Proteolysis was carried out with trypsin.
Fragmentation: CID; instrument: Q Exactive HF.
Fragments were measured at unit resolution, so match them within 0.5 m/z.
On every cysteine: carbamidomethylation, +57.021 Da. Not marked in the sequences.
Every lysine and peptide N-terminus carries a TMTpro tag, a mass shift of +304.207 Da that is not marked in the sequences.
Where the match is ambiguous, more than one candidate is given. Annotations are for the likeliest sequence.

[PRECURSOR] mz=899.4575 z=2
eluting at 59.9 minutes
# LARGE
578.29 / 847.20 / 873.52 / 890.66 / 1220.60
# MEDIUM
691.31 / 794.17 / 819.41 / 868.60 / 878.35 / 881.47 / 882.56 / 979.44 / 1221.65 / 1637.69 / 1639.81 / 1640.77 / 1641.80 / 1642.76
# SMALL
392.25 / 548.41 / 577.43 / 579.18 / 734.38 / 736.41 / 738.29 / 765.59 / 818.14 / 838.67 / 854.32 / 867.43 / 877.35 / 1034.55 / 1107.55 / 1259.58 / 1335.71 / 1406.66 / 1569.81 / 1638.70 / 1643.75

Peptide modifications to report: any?
The answer is no.

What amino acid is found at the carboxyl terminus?
Arginine, i.e. R.

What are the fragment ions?
- y8+, 878.35
- y9+ +T, 979.44
- y10+ +Q, 1107.55
- y11+ +L, 1220.60
- y12+ +D, 1335.71
- y13+ +A, 1406.66
- b1+ +S, 392.25
- b3+ +AD, 578.29
- b4+ +L, 691.31
- b5+ +Q, 819.41
- b7+ +TN, 1034.55
- prec-H2O++, 890.66
- b3+ M+1, 579.18
- y11+ M+1, 1221.65

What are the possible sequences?
SADLQTNGCVTTAR 0.99

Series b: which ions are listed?
b1, b3, b4, b5 and b7.

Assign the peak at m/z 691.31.
The m/z 691.31 peak is b4+, meaning the first 4 residues (SADL), charge 1+.

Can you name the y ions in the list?
y8, y9, y10, y11, y12 and y13.

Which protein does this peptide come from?
Arsenite methyltransferase (AS3MT, Q9HBK9), residues 24 to 37.